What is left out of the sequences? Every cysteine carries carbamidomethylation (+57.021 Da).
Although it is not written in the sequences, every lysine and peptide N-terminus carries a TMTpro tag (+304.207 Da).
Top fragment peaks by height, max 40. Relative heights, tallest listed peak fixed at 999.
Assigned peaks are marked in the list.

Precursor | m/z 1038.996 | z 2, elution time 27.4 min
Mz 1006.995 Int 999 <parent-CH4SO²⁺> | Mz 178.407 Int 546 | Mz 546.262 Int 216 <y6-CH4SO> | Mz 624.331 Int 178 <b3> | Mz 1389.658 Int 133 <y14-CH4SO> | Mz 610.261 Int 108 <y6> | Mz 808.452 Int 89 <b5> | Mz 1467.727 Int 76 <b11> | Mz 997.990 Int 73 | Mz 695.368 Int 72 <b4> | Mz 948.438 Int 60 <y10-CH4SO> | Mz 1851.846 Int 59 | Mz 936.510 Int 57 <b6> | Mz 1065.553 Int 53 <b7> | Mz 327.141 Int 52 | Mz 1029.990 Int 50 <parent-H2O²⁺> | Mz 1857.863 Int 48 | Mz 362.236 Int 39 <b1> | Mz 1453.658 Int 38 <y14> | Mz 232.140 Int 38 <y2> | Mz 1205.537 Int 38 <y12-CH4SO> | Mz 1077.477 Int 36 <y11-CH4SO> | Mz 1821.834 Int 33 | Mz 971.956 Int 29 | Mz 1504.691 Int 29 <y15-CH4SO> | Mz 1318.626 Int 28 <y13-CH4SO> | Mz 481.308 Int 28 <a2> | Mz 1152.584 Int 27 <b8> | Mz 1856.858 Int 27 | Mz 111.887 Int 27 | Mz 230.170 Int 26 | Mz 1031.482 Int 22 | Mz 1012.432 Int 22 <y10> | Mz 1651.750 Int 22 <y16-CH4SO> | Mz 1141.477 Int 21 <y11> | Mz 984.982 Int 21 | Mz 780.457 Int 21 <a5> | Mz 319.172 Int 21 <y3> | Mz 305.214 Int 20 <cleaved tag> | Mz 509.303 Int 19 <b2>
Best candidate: GFDALQESSLDSGM[Oxidation]SGR
Chance of being right: 0.99
Mods: oxidation on M14
Molecular formula: C79[13C]7H138N22[15N]2O33S
Calculated monoisotopic mass: 2075.9754 Da
Explained intensity: 72%
Bond coverage: 11 of 16
Protein match: E1A-binding protein p400 (EP400, Q96L91)
Organism: Homo sapiens
Precursor neutral mass: 2075.977 Da

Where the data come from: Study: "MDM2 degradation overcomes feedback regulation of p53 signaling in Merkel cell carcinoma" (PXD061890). The sample under study is from Homo sapiens. The proteins were cleaved with trypsin. Instrument used: Orbitrap Fusion Lumos. Fragmentation used: HCD.